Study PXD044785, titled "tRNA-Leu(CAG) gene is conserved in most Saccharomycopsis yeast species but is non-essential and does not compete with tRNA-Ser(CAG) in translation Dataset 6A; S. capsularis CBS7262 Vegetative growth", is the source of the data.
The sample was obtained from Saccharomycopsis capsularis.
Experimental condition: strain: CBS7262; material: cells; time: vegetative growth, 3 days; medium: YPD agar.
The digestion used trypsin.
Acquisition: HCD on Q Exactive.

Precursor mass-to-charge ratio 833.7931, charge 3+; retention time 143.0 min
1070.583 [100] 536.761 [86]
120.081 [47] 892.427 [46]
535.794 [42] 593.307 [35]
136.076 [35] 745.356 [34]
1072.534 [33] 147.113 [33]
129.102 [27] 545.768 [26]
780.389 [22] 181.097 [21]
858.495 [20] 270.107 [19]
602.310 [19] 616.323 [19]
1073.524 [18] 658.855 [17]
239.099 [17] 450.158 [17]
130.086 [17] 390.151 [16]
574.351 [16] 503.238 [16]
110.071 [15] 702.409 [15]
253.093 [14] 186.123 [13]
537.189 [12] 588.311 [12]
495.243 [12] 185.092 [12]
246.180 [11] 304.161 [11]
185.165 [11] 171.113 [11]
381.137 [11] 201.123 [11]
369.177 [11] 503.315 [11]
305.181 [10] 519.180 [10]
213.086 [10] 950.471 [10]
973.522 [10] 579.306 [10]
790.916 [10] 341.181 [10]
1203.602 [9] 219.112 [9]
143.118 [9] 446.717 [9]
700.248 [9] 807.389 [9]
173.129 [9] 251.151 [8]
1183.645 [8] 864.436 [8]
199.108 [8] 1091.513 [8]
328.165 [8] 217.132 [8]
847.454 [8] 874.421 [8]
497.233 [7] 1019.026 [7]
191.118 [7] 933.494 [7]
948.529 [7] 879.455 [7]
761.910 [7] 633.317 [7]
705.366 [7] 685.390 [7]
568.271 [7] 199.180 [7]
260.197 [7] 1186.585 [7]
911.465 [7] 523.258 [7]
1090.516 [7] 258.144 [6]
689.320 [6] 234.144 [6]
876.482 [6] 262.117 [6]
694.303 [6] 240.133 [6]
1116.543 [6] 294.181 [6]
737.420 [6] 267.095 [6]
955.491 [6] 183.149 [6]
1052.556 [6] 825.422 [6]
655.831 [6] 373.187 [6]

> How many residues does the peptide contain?
Its length is 23 residues.

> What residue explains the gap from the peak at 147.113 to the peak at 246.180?
The step is 99.067; valine (V) has residue mass 99.068 and matches it.

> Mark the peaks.
110.071: imm H | 120.081: imm F | 129.102: y_1-H2O+ | 130.086: y_1-NH3+ | 147.113: y_1+ | 171.113: internal PT-CO | 173.129: internal SI-CO | 181.097: internal PT-H2O | 185.092: internal PD-CO | 199.108: internal PT | 201.123: internal SI | 213.086: internal PD | 240.133: internal GSI-H2O | 246.180: y_2+ | 251.151: internal HL | 253.093: b_2+ | 258.144: internal GSI | 270.107: internal PDG | 369.177: internal PDGV | 373.187: b_6++ | 390.151: b_3+ | 446.717: b_7++ | 495.243: b_8++ | 497.233: internal PDGVQ | 503.238: b_4+ | 503.315: y_5+ | 535.794: y_11++ | 536.761: b_9-H2O++ | 545.768: b_9++ | 568.271: internal PDGVQA | 574.351: y_6+ | 593.307: b_10-H2O++ | 602.310: b_10++ | 616.323: b_5+ | 658.855: b_11++ | 685.390: y_7-NH3+ | 702.409: y_7+ | 745.356: b_6+ | 858.495: y_9+ | 864.436: a_7+ | 874.421: b_7-H2O+ | 892.427: b_7+ | 973.522: y_10+ | 1019.026: b_19-NH3++ | 1052.556: y_11-H2O+ | 1070.583: y_11+ | 1072.534: b_9-H2O+ | 1090.516: b_9+ | 1091.513: b_9+ 13C | 1183.645: y_12+ | 1203.602: b_10+

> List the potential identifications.
DHHLIEFPTILLPDGVQAGSIVK, 0.99

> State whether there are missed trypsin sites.
No missed sites.

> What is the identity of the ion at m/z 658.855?
mz=658.855; ion=b_11++; description=the first 11 residues (DHHLIEFPTIL), charge 2+

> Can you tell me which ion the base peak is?
The peak at m/z 1070.583 is the ion y_11+, which here means the last 11 residues (PDGVQAGSIVK), charge 1+.

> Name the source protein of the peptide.
Chitin biosynthesis protein CHS5 (DASC09_063660, A0AAV5QVV6, Saccharomycopsis crataegensis), residues 22 to 44.